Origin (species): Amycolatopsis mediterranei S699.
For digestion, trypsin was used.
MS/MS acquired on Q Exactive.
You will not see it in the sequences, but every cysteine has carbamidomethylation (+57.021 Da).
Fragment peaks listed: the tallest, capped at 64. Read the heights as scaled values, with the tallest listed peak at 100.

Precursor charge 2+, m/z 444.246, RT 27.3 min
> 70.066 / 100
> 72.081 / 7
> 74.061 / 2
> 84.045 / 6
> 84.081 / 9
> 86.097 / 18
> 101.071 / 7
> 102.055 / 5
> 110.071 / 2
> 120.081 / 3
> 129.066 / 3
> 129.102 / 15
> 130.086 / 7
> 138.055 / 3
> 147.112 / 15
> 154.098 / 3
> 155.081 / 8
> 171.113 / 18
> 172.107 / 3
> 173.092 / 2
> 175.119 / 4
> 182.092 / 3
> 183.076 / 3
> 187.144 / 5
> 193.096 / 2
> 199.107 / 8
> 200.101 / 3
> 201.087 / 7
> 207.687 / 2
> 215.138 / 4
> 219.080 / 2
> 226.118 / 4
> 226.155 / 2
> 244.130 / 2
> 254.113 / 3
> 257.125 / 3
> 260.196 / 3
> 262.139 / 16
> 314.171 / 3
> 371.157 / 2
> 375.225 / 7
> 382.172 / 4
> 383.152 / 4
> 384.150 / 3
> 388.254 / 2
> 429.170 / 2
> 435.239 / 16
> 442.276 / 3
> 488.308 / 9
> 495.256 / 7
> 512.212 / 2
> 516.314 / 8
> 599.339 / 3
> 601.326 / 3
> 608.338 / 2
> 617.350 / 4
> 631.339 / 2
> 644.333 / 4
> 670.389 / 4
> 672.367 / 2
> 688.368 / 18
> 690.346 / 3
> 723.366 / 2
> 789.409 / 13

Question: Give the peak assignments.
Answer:
84.045 → imm E-H2O
84.081 → imm K-NH3
86.097 → imm L/I
101.071 → a(1)
102.055 → imm E
129.102 → y(1)-H2O
130.086 → y(1)-NH3
147.112 → y(1)
172.107 → a(2)
182.092 → b(2)-H2O
183.076 → b(2)-NH3
200.101 → b(2)
244.130 → y(2)-H2O
254.113 → b(3)-NH3
262.139 → y(2)
314.171 → internal AEL
375.225 → y(3)
382.172 → b(4)-H2O
383.152 → b(4)-NH3
435.239 → precursor-H2O²⁺
488.308 → y(4)
495.256 → b(5)-H2O
599.339 → y(5)-H2O
608.338 → b(6)-H2O
617.350 → y(5)
723.366 → b(7)-H2O

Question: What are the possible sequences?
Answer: QAAELIDK
Probability: 0.99

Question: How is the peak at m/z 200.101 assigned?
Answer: The ion b(2) gives the peak at m/z 200.101; it corresponds to the first 2 residues (QA), charge 1+.

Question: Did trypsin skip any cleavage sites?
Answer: None.

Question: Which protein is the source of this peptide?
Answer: Large ribosomal subunit protein uL1 (rplA, A0A9R0NR46), residues 10 to 17.

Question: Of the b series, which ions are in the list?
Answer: b2.